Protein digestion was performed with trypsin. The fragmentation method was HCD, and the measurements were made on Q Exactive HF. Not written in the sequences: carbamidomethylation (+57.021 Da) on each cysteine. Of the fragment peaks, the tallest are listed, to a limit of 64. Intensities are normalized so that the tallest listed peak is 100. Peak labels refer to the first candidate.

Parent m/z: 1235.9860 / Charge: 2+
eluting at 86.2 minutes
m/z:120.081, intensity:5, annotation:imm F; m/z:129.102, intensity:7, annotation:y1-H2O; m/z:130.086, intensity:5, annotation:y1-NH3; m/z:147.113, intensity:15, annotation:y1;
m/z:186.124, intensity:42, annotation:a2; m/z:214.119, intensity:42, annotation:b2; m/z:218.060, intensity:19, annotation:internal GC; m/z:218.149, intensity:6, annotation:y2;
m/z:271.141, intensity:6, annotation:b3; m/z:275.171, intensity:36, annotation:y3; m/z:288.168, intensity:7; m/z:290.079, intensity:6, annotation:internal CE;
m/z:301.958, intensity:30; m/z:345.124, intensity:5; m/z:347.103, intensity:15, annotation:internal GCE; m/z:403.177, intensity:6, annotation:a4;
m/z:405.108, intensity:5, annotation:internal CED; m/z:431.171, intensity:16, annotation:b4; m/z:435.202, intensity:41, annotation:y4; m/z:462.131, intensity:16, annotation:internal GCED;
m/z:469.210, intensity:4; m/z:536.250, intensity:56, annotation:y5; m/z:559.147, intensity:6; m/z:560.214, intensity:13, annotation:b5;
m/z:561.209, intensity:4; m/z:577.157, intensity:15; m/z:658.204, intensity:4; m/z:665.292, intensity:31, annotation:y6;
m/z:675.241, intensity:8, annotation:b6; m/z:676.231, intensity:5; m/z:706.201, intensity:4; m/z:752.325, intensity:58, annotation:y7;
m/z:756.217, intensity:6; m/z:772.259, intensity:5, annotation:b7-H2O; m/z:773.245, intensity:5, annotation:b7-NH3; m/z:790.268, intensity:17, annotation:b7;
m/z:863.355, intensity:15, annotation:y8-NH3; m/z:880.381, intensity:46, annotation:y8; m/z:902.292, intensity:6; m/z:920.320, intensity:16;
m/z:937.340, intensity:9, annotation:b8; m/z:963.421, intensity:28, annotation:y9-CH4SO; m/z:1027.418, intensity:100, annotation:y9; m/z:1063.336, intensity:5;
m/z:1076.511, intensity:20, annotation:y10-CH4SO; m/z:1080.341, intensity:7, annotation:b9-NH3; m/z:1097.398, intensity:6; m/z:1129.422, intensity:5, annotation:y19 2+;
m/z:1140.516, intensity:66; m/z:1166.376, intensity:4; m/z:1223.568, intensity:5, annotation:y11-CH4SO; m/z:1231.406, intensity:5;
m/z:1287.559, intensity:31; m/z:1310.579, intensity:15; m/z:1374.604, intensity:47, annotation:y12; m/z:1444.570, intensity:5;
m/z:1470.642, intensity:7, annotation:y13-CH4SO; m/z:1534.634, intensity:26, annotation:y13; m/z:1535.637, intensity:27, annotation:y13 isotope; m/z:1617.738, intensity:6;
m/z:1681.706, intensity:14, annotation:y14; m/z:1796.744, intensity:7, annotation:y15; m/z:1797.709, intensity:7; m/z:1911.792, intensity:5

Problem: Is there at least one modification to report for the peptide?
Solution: Yes, the peptide carries oxidation on M13.

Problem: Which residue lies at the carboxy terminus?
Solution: It is lysine (K).

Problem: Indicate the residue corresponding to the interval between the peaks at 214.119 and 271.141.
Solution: A difference of 57.022 is observed; it matches glycine (G), residue mass 57.021.

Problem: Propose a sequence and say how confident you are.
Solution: {"NVGCEDDFCSFIM(ox)QSETCGAK": "99%"}

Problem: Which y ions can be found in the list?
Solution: y1, y2, y3, y4, y5, y6, y7, y8, y9, y12, y13, y14, y15 and y19.

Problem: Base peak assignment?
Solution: m/z 1027.418, ion y9, the last 9 residues (MQSETCGAK), charge 1+.